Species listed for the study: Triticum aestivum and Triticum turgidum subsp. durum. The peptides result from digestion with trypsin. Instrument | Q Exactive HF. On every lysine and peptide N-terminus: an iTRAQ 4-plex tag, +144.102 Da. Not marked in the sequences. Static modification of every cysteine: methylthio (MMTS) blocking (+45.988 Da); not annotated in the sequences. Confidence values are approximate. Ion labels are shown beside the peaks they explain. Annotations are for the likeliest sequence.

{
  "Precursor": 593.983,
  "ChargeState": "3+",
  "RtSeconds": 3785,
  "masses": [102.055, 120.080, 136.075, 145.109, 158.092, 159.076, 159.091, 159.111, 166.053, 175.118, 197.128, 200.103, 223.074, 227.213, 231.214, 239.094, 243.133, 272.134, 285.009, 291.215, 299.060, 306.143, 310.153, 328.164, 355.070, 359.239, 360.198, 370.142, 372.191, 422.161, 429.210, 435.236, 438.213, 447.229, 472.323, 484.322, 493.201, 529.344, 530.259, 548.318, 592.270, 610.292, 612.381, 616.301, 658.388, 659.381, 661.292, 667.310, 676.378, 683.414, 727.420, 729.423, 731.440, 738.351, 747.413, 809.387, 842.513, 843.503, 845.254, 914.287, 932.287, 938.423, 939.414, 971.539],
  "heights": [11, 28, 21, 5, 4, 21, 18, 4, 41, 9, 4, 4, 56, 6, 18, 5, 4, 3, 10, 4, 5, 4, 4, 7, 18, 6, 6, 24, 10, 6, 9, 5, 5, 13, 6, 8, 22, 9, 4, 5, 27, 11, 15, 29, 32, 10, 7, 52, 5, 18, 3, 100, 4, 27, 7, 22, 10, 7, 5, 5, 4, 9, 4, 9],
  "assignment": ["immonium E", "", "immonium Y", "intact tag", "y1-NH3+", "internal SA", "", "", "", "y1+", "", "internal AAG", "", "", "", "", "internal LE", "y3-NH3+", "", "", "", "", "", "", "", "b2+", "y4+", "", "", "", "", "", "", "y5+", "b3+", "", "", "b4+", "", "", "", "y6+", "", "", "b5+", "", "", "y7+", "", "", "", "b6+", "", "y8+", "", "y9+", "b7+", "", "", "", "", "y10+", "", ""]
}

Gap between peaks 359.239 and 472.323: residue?
Measured gap 113.084 versus residue mass 113.084: a match to leucine or isoleucine (L/I).

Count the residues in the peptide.
17 residues in total.

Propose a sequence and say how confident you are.
* ITIGEALEAAGYSAGGR (99%)

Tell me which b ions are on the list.
b2, b3, b4, b5, b6 and b7.